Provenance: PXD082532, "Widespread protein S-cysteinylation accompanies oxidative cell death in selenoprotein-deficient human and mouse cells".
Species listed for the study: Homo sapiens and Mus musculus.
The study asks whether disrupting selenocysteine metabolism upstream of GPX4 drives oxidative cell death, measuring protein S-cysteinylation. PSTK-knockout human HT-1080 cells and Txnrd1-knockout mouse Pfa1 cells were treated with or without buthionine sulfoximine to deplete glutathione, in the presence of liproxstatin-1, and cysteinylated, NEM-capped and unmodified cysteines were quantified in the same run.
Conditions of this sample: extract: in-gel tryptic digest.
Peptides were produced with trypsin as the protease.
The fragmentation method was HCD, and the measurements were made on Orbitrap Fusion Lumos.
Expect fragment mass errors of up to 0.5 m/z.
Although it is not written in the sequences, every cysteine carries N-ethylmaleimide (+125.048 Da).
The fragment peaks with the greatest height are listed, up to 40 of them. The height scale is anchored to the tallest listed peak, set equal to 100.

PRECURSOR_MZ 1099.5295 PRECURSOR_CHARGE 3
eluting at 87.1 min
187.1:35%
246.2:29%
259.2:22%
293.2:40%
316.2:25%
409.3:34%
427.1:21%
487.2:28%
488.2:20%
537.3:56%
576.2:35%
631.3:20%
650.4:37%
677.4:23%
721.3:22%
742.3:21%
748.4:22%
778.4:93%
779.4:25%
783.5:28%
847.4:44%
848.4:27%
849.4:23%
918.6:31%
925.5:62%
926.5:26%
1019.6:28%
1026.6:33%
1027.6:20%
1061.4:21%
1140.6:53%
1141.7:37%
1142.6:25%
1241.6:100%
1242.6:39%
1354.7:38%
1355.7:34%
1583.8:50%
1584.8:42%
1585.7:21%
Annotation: y2 246.2, y3 409.3, y4 537.3, y5 650.4, y6 721.3, b6 748.4, y7 778.4, y7 iso1 779.4, y15-H2O(2+) 783.5, b7 847.4, b7 iso1 848.4, b8 918.6, y8 925.5, y8 iso1 926.5, b9 or b19-H2O(2+) 1019.6, y9 1026.6, y9 iso1 1027.6, y10 1140.6, y10 iso1 1141.7, y11 1241.6, y11 iso1 1242.6, y12 1354.7, y12 iso1 1355.7, y15 1583.8, y15 iso1 1584.8
Assignment: TKEEM(ox)IVATSQTSQYGGDLTNTFGAIQYAR (0.99)
Modifications: oxidation on M5
Chemical formula: C141H222N38O51S
Calculated mass: 3295.5667 Da
Matched intensity: 73%
Taxon: Homo sapiens
Order taken from the database: T1-I6, T9-Y15, G16-D18, A29-R30